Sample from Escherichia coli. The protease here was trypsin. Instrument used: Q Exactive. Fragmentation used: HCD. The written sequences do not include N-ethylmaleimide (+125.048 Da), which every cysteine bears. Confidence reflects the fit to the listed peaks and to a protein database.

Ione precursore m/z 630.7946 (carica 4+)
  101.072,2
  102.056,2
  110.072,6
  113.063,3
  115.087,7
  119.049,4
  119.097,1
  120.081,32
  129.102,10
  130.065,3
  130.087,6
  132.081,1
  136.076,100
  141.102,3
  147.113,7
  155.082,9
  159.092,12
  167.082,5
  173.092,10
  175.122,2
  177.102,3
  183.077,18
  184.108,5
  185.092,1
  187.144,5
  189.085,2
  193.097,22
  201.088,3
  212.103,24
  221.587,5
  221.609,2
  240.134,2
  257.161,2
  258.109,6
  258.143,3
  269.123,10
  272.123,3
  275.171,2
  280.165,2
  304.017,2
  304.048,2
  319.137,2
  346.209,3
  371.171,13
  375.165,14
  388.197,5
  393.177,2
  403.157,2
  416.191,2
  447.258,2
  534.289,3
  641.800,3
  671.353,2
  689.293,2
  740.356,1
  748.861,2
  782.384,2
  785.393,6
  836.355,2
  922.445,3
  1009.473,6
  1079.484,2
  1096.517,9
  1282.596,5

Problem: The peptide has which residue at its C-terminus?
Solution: Lysine, written K.

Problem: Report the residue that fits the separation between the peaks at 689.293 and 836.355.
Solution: The peaks are 147.062 apart, matching phenylalanine (F) with residue mass 147.068.

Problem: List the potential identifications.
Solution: EAGYPNGFSTTLWSSHNHSTAQK
Est. probability: 0.99

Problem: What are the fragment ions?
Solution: [(101.072, "imm. Q"), (102.056, "a1"), (110.072, "imm. H"), (120.081, "imm. F"), (129.102, "y1-H2O"), (130.087, "y1-NH3"), (136.076, "imm. Y"), (147.113, "y1"), (159.092, "imm. W"), (173.092, "a2"), (183.077, "b2-H2O"), (184.108, "int PN-CO"), (189.085, "int ST"), (201.088, "b2"), (212.103, "int PN"), (257.161, "y2-H2O"), (258.109, "b3"), (258.143, "y2-NH3"), (269.123, "int PNG"), (275.171, "y2"), (346.209, "y3"), (375.165, "int YPN"), (393.177, "int GFST"), (403.157, "b4-H2O"), (416.191, "int PNGF"), (447.258, "y4"), (534.289, "y5"), (641.800, "y11²⁺"), (671.353, "y6"), (689.293, "b7"), (740.356, "y13-NH3²⁺"), (748.861, "y13²⁺"), (785.393, "y7"), (836.355, "b8"), (922.445, "y8"), (1009.473, "y9"), (1079.484, "y10-NH3"), (1096.517, "y10"), (1282.596, "y11")]

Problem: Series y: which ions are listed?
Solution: y1, y2, y3, y4, y5, y6, y7, y8, y9, y10, y11 and y13.

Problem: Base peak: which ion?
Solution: Peak at m/z 136.076, assigned imm. Y: the immonium ion of tyrosine.